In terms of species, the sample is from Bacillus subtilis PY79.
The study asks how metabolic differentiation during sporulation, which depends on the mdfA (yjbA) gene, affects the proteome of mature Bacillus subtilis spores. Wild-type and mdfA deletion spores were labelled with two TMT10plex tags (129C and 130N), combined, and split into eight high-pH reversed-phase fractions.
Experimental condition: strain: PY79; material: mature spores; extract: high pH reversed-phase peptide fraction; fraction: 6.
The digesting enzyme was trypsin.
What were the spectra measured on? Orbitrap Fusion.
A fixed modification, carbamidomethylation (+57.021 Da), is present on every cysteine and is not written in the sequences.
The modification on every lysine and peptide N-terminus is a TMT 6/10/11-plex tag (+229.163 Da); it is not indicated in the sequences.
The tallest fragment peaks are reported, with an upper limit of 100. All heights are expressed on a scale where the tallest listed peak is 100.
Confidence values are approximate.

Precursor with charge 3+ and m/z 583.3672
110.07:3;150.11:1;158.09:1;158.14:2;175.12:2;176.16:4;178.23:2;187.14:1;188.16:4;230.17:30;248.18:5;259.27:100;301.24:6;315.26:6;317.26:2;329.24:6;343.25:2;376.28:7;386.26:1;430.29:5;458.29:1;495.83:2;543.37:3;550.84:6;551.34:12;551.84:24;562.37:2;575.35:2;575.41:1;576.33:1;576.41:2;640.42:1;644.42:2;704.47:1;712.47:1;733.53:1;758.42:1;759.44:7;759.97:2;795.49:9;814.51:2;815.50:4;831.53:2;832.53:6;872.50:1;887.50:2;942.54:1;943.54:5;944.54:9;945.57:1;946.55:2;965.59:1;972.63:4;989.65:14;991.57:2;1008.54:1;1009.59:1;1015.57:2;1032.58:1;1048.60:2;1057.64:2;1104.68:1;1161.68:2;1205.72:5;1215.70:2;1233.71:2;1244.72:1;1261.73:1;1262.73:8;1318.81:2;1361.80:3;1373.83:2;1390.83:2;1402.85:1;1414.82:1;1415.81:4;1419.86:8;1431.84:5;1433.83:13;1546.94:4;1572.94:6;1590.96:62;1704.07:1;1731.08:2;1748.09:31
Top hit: VTLTDQQKK
Assignment confidence: high, 99%
Close rivals: none
PTMs: only the fixed ones; Formula: C69[13C]12H141N16[15N]3O22; Monoisotopic mass: 1747.0812 Da; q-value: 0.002; Protein: Uncharacterized protein YckD (yckD, P42402); Species: Bacillus subtilis; Residues the ladder does not order: none
Peaks accounted for:
ion	m/z
prec	1748.09
intact tag	230.17
y4	989.65
y8	1419.86
y1	376.28
b5	759.44
b1	329.24
a1	301.24
b2	430.29
y6	1205.72
y4-NH3	972.63
b3	543.37
y7	1318.81
b4	644.42
b6	887.50
b7	1015.57
y5	1104.68
y2	733.53